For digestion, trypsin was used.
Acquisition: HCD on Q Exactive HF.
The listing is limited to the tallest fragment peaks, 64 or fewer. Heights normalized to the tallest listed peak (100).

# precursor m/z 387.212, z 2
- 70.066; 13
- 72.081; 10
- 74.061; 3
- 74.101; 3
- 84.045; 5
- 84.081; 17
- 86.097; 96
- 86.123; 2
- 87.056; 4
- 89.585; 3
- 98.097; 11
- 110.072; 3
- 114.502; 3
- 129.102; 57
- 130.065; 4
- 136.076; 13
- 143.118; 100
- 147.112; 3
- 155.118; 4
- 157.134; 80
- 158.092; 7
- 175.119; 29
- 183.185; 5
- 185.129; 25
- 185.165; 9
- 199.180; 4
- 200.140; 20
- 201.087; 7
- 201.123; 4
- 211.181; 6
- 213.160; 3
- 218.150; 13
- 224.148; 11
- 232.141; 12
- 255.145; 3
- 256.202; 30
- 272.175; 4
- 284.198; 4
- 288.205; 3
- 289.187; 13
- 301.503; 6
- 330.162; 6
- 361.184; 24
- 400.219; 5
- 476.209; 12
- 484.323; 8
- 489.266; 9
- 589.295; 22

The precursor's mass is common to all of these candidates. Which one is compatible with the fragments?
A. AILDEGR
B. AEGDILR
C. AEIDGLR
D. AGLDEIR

Answer: A (AILDEGR). b and y ions matched in the spectrum: 6 for A, 3 for B, 3 for C and 2 for D.

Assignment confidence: 95%
Peak labels:
- 84.045: Imm-E-H2O
- 86.097: Imm-L/I
- 157.134: a2
- 158.092: y1-NH3
- 175.119: y1
- 185.129: b2
- 232.141: y2
- 361.184: y3
- 476.209: y4
- 589.295: y5